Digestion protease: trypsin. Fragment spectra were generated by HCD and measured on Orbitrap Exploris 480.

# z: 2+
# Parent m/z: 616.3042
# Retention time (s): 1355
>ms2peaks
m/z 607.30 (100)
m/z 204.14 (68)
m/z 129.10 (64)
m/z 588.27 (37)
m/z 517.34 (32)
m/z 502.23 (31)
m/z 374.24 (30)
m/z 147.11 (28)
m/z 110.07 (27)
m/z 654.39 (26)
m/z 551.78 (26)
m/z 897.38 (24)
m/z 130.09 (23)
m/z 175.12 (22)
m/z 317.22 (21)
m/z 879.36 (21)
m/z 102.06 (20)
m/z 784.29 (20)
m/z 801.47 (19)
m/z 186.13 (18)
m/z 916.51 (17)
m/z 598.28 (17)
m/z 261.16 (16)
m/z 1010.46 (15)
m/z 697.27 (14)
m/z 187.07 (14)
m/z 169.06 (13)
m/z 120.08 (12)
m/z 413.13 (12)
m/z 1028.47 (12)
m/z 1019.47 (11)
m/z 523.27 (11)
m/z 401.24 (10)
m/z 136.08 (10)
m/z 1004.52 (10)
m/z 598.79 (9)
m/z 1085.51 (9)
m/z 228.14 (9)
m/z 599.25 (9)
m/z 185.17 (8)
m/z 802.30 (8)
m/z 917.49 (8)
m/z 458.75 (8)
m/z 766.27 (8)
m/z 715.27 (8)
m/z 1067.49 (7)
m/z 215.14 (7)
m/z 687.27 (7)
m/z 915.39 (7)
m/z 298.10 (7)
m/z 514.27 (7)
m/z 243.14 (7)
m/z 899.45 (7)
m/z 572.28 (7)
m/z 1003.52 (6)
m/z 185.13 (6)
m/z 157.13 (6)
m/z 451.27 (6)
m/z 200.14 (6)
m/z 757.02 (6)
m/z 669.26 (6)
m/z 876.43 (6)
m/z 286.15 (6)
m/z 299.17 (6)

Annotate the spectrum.
y1 +K at 147.11, y2 +G at 204.14, y3 +L at 317.22, y5 +SL at 517.34, y6 +H at 654.39, y7 +F at 801.47, y7^2+ at 401.24, y8 +D at 916.51, y8^2+ at 458.75, y9^2+ +E at 523.27, y10^2+ +G at 551.78, b2 +EG at 187.07, b6 at 715.27, b7 +S at 802.30, b8 +L at 915.39, b9 +L at 1028.47, b10 +G at 1085.51, y1-H2O at 129.10, y1-NH3 at 130.09, y2-H2O at 186.13, y9-H2O^2+ at 514.27, b2-H2O at 169.06, b3-H2O at 298.10, b4-H2O at 413.13, b6-H2O at 697.27, b7-H2O at 784.29, b8-H2O at 897.38, b9-H2O at 1010.46, b10-H2O at 1067.49, a1 at 102.06, precursor-H2O^2+ at 607.30, int(HSLL) at 451.27, imm(H) at 110.07, imm(F) at 120.08

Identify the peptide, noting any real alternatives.
EGEDFHSLLGK (99%)